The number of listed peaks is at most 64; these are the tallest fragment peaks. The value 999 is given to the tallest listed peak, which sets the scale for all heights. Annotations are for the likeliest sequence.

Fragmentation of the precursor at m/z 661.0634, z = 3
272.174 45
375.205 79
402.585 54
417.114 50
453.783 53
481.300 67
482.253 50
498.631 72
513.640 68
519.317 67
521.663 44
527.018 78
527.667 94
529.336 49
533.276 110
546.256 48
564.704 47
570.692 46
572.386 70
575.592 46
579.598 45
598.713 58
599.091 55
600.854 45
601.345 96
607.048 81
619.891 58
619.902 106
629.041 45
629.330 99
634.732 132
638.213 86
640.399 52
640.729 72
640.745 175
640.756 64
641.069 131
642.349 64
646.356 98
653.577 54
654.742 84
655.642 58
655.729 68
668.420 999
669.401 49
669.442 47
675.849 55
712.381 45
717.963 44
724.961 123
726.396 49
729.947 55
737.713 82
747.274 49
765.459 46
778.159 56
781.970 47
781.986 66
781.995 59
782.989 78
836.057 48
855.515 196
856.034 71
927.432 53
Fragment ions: 668.420 (y11^2+), 855.515 (b15^2+), 724.961 (y12^2+), 533.276 (b5), 629.330 (b6-NH3), 646.356 (b6), 375.205 (int. LFN), 781.986 (y13^2+), 619.891 (y10^2+), 726.396 (b7-NH3), 272.174 (y2)
Interpretation: TGLFNLPPPYKLRLVPR
Certainty: fairly confident, 90%
Not ruled out: none found
Mods: none
Elemental formula: C95H153N25O21
Share of listed intensity explained: 36%
Source protein: Cytochrome P450 2C44 (Cyp2c23, E9Q5K4)
Protein positions: 478-494

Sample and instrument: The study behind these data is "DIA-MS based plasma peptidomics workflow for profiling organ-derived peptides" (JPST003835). The origin of the sample is Mus musculus. The study builds a DIA-MS peptidomics workflow for mouse plasma, using organ-derived peptides to make empirical spectral libraries. Peptide extracts from plasma and eleven organs were acquired by DDA and DIA, used to build libraries, and then applied to plasma DIA data. The sample: material: liver; extract: endogenous peptide extract. The peptides were analyzed without enzymatic digestion. What were the spectra measured on? timsTOF HT.